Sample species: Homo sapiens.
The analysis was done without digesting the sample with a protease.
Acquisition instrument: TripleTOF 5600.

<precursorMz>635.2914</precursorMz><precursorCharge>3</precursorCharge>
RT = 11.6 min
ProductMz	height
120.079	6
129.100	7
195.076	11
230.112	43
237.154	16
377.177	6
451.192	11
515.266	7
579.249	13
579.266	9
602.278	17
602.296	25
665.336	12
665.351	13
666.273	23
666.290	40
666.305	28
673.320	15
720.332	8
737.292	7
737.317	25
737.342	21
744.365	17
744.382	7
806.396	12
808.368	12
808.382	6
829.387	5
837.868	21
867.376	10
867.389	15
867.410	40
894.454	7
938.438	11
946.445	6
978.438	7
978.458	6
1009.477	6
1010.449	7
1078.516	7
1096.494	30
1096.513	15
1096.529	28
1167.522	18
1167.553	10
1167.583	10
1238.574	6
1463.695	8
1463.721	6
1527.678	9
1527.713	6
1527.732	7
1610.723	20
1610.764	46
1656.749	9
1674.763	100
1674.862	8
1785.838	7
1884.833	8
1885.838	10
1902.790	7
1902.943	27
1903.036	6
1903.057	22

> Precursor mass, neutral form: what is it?
1902.852 Da. Working: subtract the proton mass 1.00728 from the m/z, then multiply by 3.

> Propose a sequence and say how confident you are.
TQFVRFDSDAASQRM[+15.9949]E, 99%

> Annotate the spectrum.
120.079: immonium F
230.112: b2
377.177: b3
451.192: y3
579.249: y4
666.290: y5
673.320: y6-CH4SO
737.317: y6
744.365: y7-CH4SO
808.368: y7
837.868: y14++
894.454: b7
1078.516: b9-H2O
1096.513: b9
1167.553: b10
1238.574: b11
1527.678: y13
1656.749: y14-H2O
1674.763: y14